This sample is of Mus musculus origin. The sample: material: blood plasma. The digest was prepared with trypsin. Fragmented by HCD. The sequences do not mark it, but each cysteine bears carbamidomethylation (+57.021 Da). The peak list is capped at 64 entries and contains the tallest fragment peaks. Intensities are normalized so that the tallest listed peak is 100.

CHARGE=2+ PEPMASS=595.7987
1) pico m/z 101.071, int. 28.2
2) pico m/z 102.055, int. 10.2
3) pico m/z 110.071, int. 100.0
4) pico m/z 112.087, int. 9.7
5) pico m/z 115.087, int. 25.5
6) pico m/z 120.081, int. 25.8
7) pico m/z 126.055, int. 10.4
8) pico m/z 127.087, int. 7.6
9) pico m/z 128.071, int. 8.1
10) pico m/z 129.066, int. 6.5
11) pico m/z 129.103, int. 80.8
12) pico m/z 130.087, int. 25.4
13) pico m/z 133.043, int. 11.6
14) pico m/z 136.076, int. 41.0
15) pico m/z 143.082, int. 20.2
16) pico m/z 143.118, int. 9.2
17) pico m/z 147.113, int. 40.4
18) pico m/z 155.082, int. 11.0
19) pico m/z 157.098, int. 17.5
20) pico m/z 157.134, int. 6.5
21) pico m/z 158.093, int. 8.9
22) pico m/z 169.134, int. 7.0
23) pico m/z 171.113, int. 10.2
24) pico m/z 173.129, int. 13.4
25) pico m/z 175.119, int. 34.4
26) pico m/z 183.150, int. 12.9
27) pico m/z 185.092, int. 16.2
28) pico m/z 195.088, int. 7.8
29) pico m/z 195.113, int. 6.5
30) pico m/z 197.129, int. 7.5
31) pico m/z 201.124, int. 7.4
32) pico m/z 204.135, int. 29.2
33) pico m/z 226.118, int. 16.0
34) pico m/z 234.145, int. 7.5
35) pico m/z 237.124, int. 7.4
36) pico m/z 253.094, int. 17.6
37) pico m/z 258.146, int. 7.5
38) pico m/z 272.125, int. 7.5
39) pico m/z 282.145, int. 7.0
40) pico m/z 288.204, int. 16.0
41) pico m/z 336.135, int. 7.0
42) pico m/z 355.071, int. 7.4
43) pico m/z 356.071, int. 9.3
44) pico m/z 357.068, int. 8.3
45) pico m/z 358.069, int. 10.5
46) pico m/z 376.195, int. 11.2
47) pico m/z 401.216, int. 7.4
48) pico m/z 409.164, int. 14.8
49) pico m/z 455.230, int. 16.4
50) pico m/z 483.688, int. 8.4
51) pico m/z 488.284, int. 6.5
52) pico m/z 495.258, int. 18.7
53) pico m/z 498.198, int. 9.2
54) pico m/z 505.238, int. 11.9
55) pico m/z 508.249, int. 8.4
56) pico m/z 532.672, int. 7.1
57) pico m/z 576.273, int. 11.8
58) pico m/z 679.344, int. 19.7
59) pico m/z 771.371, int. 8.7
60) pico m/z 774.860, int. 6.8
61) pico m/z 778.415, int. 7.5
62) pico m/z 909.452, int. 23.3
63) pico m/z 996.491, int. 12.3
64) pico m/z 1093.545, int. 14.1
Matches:
#1 PPSPTYQCLK, 99%
Precursor error: +2.3 ppm; Bond coverage: 5 of 9; From protein: Plasminogen (Plg, P20918); Protein positions: 268-277; Measured neutral mass: 1189.583 Da; Specificity: one end was not made by the enzyme
Peak identities:
101.071 → imm. Q
129.103 → y1-H2O
130.087 → y1-NH3
133.043 → imm. C(cam)
136.076 → imm. Y
147.113 → y1
195.113 → b2
282.145 → b3
455.230 → y7^2+
771.371 → b7
909.452 → y7
996.491 → y8
1093.545 → y9